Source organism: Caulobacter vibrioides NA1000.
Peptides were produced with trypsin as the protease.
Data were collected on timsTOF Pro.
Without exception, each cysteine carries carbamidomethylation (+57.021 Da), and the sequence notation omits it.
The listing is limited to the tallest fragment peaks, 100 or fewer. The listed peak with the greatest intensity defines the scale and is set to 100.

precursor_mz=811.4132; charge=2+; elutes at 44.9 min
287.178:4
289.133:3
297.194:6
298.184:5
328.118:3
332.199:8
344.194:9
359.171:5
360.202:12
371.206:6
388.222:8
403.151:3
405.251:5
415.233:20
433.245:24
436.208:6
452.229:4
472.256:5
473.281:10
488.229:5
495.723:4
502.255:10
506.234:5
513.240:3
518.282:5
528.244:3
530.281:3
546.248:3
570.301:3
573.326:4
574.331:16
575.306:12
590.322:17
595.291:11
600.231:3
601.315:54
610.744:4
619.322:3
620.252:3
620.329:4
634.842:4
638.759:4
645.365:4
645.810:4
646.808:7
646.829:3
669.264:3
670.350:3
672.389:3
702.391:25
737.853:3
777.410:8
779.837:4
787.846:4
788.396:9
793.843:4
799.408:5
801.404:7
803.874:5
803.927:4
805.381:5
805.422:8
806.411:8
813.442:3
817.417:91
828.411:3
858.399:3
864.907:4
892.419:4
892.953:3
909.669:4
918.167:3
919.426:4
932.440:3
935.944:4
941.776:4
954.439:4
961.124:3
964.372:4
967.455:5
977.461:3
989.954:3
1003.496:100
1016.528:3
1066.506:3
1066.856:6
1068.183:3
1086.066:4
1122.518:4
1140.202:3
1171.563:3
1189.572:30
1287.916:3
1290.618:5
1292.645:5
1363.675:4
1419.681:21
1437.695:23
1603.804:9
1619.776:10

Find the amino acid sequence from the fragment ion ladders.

For precursor m/z 811.4132 and charge 2+: neutral mass 1620.812 Da.

Beginning at water plus a proton (19.018), read the y ions from the C-terminus:
y? 360.202: +341.184 = a gap, not read here
y? 473.281: +113.079 = L/I
y? 574.331: +101.050 = T
y? 645.365: +71.034 = A
y? 702.391: +57.026 = G
y? 817.417: +115.026 = a gap consistent with D
y? 1003.496: +186.079 = W
y? 1189.572: +186.076 = W
y? 1290.618: +101.046 = T
y? 1437.695: +147.077 = F
From the end of the y ladder to the whole peptide (MH+): 184.12 = possibly A + L/I

b series, N-terminal residue first, counted from a proton (1.007):
b? 332.199: +331.192 = a gap, not read here
b? 433.245: +101.046 = T
b? 619.322: +186.077 = W
b? 977.461: +358.139 = a gap, not read here

From these steps alone: [gap 184.12]FTWW[gap 115.026]GATL[gap 341.184]. Leu and Ile weigh the same, so both are written L.

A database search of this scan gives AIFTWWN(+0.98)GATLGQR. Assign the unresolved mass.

Gap 184.12 -> AI (184.121)
Gap 115.026 -> N(+0.98) (115.027)
Gap 341.184 -> GQR (341.181)
Total: 1620.805 Da calculated, 1620.812 Da from the precursor.

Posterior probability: 99%
Interpreted peaks:
360.202 → y3
473.281 → y4
574.331 → y5
645.365 → y6
702.391 → y7
817.417 → y8
1003.496 → y9
502.255 → y9^2
1189.572 → y10
595.291 → y10^2
1290.618 → y11
645.810 → y11^2
1437.695 → y12
332.199 → b3
433.245 → b4
619.322 → b5
977.461 → b8
799.408 → y8-H2O
1171.563 → y10-H2O
1419.681 → y12-H2O
415.233 → b4-H2O
601.315 → b5-H2O
405.251 → a4